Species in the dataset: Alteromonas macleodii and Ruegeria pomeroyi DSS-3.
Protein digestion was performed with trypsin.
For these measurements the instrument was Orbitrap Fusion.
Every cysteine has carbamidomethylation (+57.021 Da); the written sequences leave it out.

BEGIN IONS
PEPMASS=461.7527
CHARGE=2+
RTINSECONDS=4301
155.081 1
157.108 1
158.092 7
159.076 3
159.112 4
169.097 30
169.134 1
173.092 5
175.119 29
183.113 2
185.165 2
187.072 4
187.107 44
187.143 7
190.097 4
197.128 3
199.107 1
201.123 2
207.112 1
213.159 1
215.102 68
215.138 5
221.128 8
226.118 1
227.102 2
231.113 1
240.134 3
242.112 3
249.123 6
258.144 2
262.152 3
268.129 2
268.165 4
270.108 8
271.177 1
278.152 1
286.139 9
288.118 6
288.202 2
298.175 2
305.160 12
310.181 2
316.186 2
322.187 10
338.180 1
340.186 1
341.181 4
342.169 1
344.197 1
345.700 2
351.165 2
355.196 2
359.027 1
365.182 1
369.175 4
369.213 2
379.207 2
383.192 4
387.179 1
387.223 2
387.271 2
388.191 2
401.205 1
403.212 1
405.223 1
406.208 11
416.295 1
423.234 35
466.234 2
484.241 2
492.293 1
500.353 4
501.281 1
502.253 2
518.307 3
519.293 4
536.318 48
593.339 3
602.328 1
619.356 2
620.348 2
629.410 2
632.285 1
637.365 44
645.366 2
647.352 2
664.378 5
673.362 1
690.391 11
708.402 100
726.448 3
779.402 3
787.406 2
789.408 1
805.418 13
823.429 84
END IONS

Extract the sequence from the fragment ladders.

The precursor at m/z 461.7527 with charge 2+ has a neutral mass of 921.491 Da.

y series from the C-terminal end, starting value H2O + H+ (19.018):
y1 175.119: +156.101 = R
y2 322.187: +147.068 = F
y3 423.234: +101.047 = T
y4 536.318: +113.084 = L/I
y5 637.365: +101.047 = T
y6 708.402: +71.037 = A
y7 823.429: +115.027 = D
Going from the last y ion to the whole peptide (MH+): 99.07 = V

b series read N-terminus first; origin at a proton (1.007):
b2 215.102: +214.095 = a mass that would fit D + V
b3 286.139: +71.037 = A

VDATLTFR matches; calculated mass 921.492 Da. The mass differences alone cannot distinguish L from I.

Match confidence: secure, 99%
Fragment annotation: 175.119 y1 +R, 322.187 y2 +F, 423.234 y3 +T, 536.318 y4 +L, 637.365 y5 +T, 708.402 y6 +A, 823.429 y7 +D, 215.102 b2 +VD, 286.139 b3 +A, 157.108 y1-H2O, 158.092 y1-NH3, 305.160 y2-NH3, 405.223 y3-H2O, 406.208 y3-NH3, 518.307 y4-H2O, 519.293 y4-NH3, 619.356 y5-H2O, 310.181 y5-H2O^2, 690.391 y6-H2O, 345.700 y6-H2O^2, 805.418 y7-H2O, 403.212 y7-H2O^2, 268.129 b3-H2O, 369.175 b4-H2O, 187.107 a2, 258.144 a3, 155.081 int(AT-H2O), 159.076 int(DA-CO), 173.092 int(AT), 187.072 int(DA), 187.143 int(TL-CO), 197.128 int(TL-H2O), 215.138 int(TL), 221.128 int(TF-CO), 231.113 int(TF-H2O), 249.123 int(TF), 270.108 int(DAT-H2O), 288.118 int(DAT), 298.175 int(TLT-H2O), 316.186 int(TLT), 387.223 int(ATLT), 401.205 int(DATL)